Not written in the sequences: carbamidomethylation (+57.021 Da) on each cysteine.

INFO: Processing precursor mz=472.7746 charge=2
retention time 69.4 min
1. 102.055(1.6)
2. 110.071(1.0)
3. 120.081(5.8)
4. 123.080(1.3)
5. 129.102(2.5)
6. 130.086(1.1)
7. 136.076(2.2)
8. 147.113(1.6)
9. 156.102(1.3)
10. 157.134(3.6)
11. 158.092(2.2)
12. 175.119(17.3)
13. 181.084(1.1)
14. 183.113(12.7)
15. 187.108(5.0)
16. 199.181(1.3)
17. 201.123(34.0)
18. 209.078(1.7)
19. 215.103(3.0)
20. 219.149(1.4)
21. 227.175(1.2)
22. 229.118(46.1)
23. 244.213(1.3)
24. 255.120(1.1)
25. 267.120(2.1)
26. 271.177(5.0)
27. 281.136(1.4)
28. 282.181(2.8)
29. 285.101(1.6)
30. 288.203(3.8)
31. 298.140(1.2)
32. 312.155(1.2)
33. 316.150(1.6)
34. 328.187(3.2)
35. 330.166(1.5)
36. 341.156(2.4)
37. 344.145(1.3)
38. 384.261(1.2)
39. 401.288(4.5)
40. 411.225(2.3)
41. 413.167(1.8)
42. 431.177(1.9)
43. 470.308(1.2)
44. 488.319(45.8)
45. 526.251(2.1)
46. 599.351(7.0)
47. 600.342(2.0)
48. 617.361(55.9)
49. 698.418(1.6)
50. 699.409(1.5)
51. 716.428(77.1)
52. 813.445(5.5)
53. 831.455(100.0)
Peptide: IDVESLLR, probability 0.99
Modified residues: none; Elemental formula: C41H73N11O14; Precursor error: +0.8 ppm; Intensity explained: 89%; Cleavages seen: 7 of 7; Residues whose order the peaks leave open: none
Matched peaks:
| m/z | ion |
|---|---|
| 175.119 | y1 +R |
| 288.203 | y2 +L |
| 401.288 | y3 +L |
| 488.319 | y4 +S |
| 617.361 | y5 +E |
| 716.428 | y6 +V |
| 831.455 | y7 +D |
| 229.118 | b2 +ID |
| 328.187 | b3 +V |
| 158.092 | y1-NH3 |
| 271.177 | y2-NH3 |
| 384.261 | y3-NH3 |
| 470.308 | y4-H2O |
| 599.351 | y5-H2O |
| 698.418 | y6-H2O |
| 699.409 | y6-NH3 |
| 813.445 | y7-H2O |
| 526.251 | b5-H2O |
| 201.123 | a2 |
| 187.108 | int DV-CO |
| 199.181 | int LL-CO |
| 215.103 | int DV |
| 227.175 | int LL |
| 298.140 | int VES-H2O |
| 312.155 | int ESL-H2O |
| 316.150 | int VES |
| 330.166 | int ESL |
| 344.145 | int DVE |
| 431.177 | int DVES |
| 102.055 | imm(E) |

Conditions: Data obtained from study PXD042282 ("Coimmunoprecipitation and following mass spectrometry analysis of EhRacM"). Sample from Entamoeba histolytica HM-1:IMSS. Conditions of this sample: strain: HM-1:IMSS; material: trophozoites; genotype: HA-EhRacM overexpression; treatment: DSP crosslinking; medium: BIS medium; extract: anti-HA co-immunoprecipitation eluate. Enzyme used for proteolysis: trypsin. Spectrometer: Orbitrap Fusion Lumos.